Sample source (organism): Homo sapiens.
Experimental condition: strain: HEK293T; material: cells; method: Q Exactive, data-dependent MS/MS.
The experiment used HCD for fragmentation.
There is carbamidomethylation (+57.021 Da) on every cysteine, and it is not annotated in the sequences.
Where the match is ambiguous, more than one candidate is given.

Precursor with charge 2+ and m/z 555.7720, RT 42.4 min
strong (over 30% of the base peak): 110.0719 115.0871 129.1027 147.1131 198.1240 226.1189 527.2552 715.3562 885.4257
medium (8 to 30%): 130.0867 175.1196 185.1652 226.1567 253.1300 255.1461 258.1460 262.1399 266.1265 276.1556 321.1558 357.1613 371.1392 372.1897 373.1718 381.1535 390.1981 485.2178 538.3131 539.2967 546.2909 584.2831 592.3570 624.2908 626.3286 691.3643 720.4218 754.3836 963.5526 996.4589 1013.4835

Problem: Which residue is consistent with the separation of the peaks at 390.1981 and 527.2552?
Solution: The residue matching the gap of 137.0571 is histidine (H), residue mass 137.0589.

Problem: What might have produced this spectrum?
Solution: PQMQVHQDK (firm)

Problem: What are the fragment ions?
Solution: 147.1131 y1 | 262.1399 y2 | 390.1981 y3 | 527.2552 y4 | 626.3286 y5 | 754.3836 y6 | 885.4257 y7 | 1013.4835 y8 | 226.1189 b2 | 357.1613 b3 | 485.2178 b4 | 584.2831 b5 | 129.1027 y1-H2O | 130.0867 y1-NH3 | 372.1897 y3-H2O | 373.1718 y3-NH3 | 996.4589 y8-NH3 | 198.1240 a2 | 266.1265 int. HQ | 381.1535 int. HQD | 110.0719 immonium H

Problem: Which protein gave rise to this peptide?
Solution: Nucleosome-remodeling factor subunit BPTF (BPTF, Q12830), residues 2371 to 2379.

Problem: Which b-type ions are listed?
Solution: b2, b3, b4 and b5.